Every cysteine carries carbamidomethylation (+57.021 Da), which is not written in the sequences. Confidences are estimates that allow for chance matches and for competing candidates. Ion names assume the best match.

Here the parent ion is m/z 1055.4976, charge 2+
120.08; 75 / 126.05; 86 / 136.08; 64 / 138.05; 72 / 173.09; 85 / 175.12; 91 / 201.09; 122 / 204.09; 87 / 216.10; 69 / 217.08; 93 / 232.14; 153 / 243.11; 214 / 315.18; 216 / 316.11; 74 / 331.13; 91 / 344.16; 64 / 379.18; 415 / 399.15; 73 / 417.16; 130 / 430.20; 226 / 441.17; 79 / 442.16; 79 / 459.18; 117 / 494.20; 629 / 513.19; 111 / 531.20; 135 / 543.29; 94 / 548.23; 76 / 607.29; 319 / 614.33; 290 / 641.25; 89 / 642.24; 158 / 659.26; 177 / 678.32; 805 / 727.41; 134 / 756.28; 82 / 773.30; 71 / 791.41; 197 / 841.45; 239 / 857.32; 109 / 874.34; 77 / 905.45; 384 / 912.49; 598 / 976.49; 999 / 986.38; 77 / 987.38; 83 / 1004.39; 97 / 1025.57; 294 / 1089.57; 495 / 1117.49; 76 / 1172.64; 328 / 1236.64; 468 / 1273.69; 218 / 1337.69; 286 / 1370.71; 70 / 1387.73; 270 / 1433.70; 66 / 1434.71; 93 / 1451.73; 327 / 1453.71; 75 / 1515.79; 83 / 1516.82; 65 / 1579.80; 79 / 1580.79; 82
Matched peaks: imm(F) 120.08, a2 173.09, y1 175.12, b2 201.09, TN internal 216.10, DT internal 217.08, y2 232.14, NQ internal 243.11, y3-CH4SO 315.18, b3 316.11, DTN internal 331.13, TNQ internal 344.16, y3 379.18, b4-H2O 399.15, b4 417.16, y4-CH4SO 430.20, DTNQ internal 459.18, y4 494.20, b5-H2O 513.19, b5 531.20, y5-CH4SO 543.29, y5 607.29, y6-CH4SO 614.33, b6-H2O 641.25, b6-NH3 642.24, b6 659.26, y6 678.32, y7-CH4SO 727.41, b7-NH3 756.28, y7 791.41, y8-CH4SO 841.45, b8-NH3 857.32, y8 905.45, y9-CH4SO 912.49, y9 976.49, b9-NH3 1004.39, y10-CH4SO 1025.57, y10 1089.57, y11-CH4SO 1172.64, y11 1236.64, y12-CH4SO 1273.69, y12 1337.69, y13-CH4SO 1387.73, y13-NH3 1434.71, y13 1451.73, y14-CH4SO 1515.79
Sequences that fit:
1. AEDTNQNTFIANIAIDM(ox)GR (0.99)
Mods: oxidation on M17 | Theoretical neutral mass: 2108.9797 Da | Error: +0.5 ppm | Matched intensity: 89% | Bonds covered: 17 of 18 | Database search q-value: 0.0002 | Neutral mass: 2108.981 Da | Order taken from the database: A1-E2

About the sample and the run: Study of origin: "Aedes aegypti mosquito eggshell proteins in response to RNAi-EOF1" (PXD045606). This one is from Aedes aegypti aegypti. Experimental condition: material: eggshell from mature ovarian follicles; extract: 6 M guanidine hydrochloride extraction, gel band; time: 4 days after blood meal. The proteins were cleaved with trypsin. MS/MS acquired on Q Exactive Plus.